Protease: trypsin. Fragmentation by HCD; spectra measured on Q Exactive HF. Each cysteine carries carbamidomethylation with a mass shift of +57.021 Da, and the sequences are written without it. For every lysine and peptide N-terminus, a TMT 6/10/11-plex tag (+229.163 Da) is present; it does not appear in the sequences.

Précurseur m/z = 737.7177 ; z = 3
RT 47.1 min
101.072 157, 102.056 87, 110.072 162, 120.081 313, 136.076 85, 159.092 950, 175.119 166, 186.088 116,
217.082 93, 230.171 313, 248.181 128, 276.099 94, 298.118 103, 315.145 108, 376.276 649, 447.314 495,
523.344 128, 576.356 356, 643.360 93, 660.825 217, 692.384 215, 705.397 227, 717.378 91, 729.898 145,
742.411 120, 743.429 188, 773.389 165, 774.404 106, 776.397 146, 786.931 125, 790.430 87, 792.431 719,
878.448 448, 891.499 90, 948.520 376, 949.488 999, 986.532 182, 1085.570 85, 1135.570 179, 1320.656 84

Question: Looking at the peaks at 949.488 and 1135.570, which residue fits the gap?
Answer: Peak-to-peak difference 186.082; matches tryptophan (W), residue mass 186.079.

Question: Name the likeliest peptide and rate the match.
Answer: FSLDGEAWQGVSEEAK [99%]

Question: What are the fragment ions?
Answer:
y1: 376.28
y2: 447.31
y3: 576.36
y4: 705.40
y5: 792.43
y6: 891.50
y7: 948.52
b4: 692.38
b6: 878.45
b7: 949.49
b8: 1135.57
b10: 1320.66
internal QG: 186.09
internal SE: 217.08
internal WQ: 315.15
immonium Q: 101.07
immonium E: 102.06
immonium F: 120.08
immonium W: 159.09
cleaved tag: 230.17

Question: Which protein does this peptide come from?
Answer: Ribosomal protein S6 kinase (Rps6ka4, D3ZSB7), residues 633 to 648.

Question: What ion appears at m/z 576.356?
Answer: m/z 576.356 represents y3, namely the last 3 residues (EAK), charge 1+.